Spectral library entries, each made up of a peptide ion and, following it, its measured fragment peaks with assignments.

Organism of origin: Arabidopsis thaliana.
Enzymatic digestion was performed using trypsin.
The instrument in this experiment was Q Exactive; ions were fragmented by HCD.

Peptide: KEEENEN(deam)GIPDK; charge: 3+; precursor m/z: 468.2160
101.071;0.05,
102.055;0.29 <Imm-E>,
110.071;0.40,
115.050;0.10,
117.066;0.03,
127.050;0.03,
129.102;0.26 <y1-H2O>,
130.049;0.06,
130.086;0.07 <y1-NH3>,
136.075;0.05,
140.081;0.04,
141.065;0.05,
143.117;0.04,
145.060;0.05,
147.112;0.21 <y1>,
168.076;0.03,
169.060;0.12,
175.118;0.08,
180.099;0.08 <y3++>,
185.091;0.04 <b3-H2O++>,
195.089;0.04,
198.087;0.04,
213.086;0.11 <internal PD>,
226.081;0.05,
231.096;0.05,
240.133;0.10 <b2-H2O>,
258.143;0.07 <b2>,
262.138;0.16 <y2>,
283.103;0.04,
341.180;0.09 <y3-H2O>,
351.164;0.04,
359.191;1.00 <y3>,
369.175;0.09 <b3-H2O>,
387.185;0.06 <b3>,
447.341;0.04,
462.923;0.09,
463.173;0.11,
472.275;0.05 <y4>,
475.173;0.06,
475.508;0.06,
498.218;0.03 <b4-H2O>,
504.184;0.08,
516.228;0.09 <b4>,
523.190;0.09,
529.296;0.15 <y5>,
536.191;0.03,
542.529;0.05,
571.208;0.09,
595.235;0.06,
613.244;0.15 <b5-NH3>,
630.269;0.09 <b5>,
631.265;0.05,
644.321;0.23 <y6>,
683.743;0.03,
687.242;0.03,
712.255;0.08,
715.753;0.04,
744.765;0.03,
755.770;0.04,
756.265;0.04,
772.775;0.04,
896.322;0.05,
914.333;0.07 <b8-NH3>,
931.350;0.05 <b8>
Posterior probability: 99%